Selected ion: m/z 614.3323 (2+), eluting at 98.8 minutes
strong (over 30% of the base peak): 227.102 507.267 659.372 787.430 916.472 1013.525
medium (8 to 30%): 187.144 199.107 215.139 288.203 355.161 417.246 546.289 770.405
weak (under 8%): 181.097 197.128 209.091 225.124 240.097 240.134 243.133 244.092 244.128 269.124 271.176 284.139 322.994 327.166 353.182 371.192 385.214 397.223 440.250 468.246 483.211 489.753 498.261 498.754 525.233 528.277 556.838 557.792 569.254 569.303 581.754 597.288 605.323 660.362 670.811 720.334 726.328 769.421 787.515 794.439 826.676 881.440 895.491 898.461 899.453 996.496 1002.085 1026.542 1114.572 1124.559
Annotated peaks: 1013.525 y8, 507.267 y8^2+, 787.430 y6, 916.472 y7, 659.372 y5, 227.102 int PE, 199.107 int TP, 187.144 a2, 288.203 y2, 546.289 y4, 355.161 int PEQ, 215.139 b2, 770.405 y6-NH3, 417.246 y3, 769.421 y6-H2O, 498.754 y8-NH3^2+, 898.461 y7-H2O, 498.261 y8-H2O^2+, 385.214 y6-H2O^2+, 726.328 int PEQLEE, 557.792 y9^2+, 468.246 int PEQL, 899.453 y7-NH3, 181.097 int TP-H2O, 996.496 y8-NH3, 1114.572 y9, 209.091 int PE-H2O, 197.128 b2-H2O, 243.133 int LE, 597.288 int PEQLE, 528.277 y4-H2O, 353.182 int EQL-H2O, 271.176 y2-NH3, 605.323 precursor-H2O^2+, 225.124 int LE-H2O, 371.192 int EQL
Leading candidate: LTPEQLEEIR (99%)
PTMs: none | Molecular formula: C53H90N14O19 | Calculated monoisotopic mass: 1226.6507 Da | Precursor mass error: -0.5 ppm | Explained intensity: 91% | Neutral mass: 1226.650 Da | Order not shown by the fragments: I9-R10

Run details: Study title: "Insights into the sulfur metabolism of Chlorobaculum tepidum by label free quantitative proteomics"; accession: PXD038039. Source organism: Chlorobaculum tepidum TLS. Experimental condition: material: whole cell lysate; time: 40 hours post incubation. Proteins were subjected to digestion with trypsin. The method of fragmentation was HCD.